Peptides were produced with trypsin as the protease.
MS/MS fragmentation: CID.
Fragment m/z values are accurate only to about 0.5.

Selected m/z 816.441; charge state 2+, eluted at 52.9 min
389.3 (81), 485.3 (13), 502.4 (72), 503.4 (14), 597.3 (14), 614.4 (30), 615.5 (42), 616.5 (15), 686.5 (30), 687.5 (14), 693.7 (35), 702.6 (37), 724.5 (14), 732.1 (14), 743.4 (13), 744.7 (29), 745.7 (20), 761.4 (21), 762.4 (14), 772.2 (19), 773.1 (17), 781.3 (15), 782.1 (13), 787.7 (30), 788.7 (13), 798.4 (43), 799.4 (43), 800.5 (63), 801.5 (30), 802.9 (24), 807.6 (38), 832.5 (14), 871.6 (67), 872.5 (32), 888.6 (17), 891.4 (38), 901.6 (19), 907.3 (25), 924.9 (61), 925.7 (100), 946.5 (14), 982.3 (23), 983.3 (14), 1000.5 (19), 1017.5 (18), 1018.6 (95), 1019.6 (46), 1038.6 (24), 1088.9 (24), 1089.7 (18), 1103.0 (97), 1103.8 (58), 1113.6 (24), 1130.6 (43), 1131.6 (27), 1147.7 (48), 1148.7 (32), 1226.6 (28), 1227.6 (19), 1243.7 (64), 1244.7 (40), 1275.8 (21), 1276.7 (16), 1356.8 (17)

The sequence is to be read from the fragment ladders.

Precursor neutral mass is 1630.867 Da (m/z 816.441, charge state 2+).

y ladder, starting at 19.018 for water plus a proton, read from the C-terminus:
y? 389.3: +370.3 = an unassigned stretch
y? 502.4: +113.1 = L/I
y? 615.5: +113.1 = L/I
y? 686.5: +71.0 = A
y? 800.5: +114.0 = N
y? 871.6: +71.1 = A
y? 1018.6: +147.0 = F
y? 1147.7: +129.1 = E
y? 1275.8: +128.1 = K/Q
The last y ion falls 356.1 short of MH+, which corresponds to an unassigned stretch

We read the b series from the N-terminus, starting from a proton (1.007):
b? 485.3: +484.3 = an unassigned stretch
b? 614.4: +129.1 = E
b? 761.4: +147.0 = F
b? 832.5: +71.1 = A
b? 946.5: +114.0 = N
b? 1017.5: +71.0 = A
b? 1130.6: +113.1 = L/I
b? 1243.7: +113.1 = L/I
b? 1356.8: +113.1 = L/I
Delta (MH+ - H2O - last b): 257.1 = a gap (could be A + W, or C(+57.02) + P, or E + K/Q, or R + T, in either order)

Reading, N- to C-terminus: (356.1 Da)(K/Q)EFANALLL(257.1 Da) (unresolved stretches are given as masses). Mass does not tell L from I, so L stands for either.

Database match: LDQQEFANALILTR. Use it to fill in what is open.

Gap 356.1 -> LDQ (356.170)
Gap 257.1 -> TR (257.149)
Its calculated mass is 1630.868 Da, and the precursor gives 1630.867.

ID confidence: very strong
Annotated peaks: 1018.6 [y9], 389.3 [y3], 502.4 [y4], 871.6 [y8], 1243.7 [b11], 800.5 [y7], 1147.7 [y10], 1019.6 [y9 iso1], 1130.6 [b10], 615.5 [y5], 1244.7 [b11 iso1], 807.6 [parent-H2O^2], 702.6 [y12^2], 872.5 [y8 iso1], 1148.7 [y10 iso1], 801.5 [y7 iso1], 686.5 [y6], 614.4 [b5], 1226.6 [b11-NH3], 1131.6 [b10 iso1], 1113.6 [b10-NH3], 761.4 [b6], 1275.8 [y11], 1227.6 [b11-NH3 iso1], 1000.5 [b9-NH3], 1017.5 [b9], 1356.8 [b12], 1276.7 [y11 iso1], 616.5 [y5 iso1], 597.3 [b5-NH3], 503.4 [y4 iso1], 832.5 [b7], 946.5 [b8], 687.5 [y6 iso1], 485.3 [b4], 743.4 [b6-H2O]